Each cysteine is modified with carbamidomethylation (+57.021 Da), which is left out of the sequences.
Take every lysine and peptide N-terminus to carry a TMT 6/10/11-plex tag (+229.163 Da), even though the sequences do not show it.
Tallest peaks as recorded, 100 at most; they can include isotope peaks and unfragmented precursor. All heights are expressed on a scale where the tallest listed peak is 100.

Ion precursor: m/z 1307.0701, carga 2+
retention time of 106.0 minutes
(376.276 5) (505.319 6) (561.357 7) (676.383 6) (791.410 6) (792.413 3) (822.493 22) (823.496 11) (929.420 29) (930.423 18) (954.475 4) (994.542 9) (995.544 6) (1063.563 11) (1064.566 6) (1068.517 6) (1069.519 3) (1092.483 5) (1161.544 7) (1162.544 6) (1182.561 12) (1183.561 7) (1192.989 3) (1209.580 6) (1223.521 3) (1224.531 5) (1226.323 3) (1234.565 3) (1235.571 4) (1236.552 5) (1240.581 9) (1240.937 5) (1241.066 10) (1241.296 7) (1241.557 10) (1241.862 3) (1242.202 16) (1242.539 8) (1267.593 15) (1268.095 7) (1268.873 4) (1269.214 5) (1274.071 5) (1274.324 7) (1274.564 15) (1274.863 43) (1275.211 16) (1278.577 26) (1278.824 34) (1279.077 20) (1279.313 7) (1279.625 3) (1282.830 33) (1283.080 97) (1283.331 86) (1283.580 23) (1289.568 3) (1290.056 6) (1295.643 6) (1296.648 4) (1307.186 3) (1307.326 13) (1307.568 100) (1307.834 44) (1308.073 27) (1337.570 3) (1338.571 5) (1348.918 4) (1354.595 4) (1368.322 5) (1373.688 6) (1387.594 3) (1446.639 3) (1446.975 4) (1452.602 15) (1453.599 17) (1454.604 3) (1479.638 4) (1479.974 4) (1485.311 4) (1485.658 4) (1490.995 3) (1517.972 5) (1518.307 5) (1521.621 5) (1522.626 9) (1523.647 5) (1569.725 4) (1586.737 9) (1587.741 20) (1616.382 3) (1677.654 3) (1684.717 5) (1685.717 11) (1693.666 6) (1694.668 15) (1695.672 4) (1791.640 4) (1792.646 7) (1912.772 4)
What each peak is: 376.276 y1, 505.319 y2, 822.493 y5, 994.542 y7, 1161.544 y8, 1684.717 y12, 929.420 b6, 1092.483 b7, 1223.521 b8, 1337.570 b9, 1452.602 b10, 1791.640 b13, 1063.563 y8-H3PO4, 1586.737 y12-H3PO4, 1693.666 b13-H3PO4, 823.496 y5 13C, 930.423 b6 13C, 995.544 y7 13C, 1064.566 y8-H3PO4 13C, 1162.544 y8 13C, 1338.571 b9 13C, 1453.599 b10 13C, 1454.604 b10 13C2, 1792.646 b13 13C
Suggested sequence: YGYNSDYMNDS(ph)GDFAVEK (99%)
Modified residues: phosphorylation on S11
Elemental formula: C106[13C]8H164N23[15N]2O41PS
Precursor error: +2.8 ppm
Matched intensity: 19%
Protein match: Ubiquitin carboxyl-terminal hydrolase 1, putative (PF3D7_0104300, Q8I296)
Protein positions: 1270-1287
Neutral mass: 2612.126 Da

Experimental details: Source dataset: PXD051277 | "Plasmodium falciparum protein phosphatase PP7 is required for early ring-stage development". The sample originates from Plasmodium falciparum 3D7. Protease used: trypsin. Measured on Orbitrap Eclipse (CID).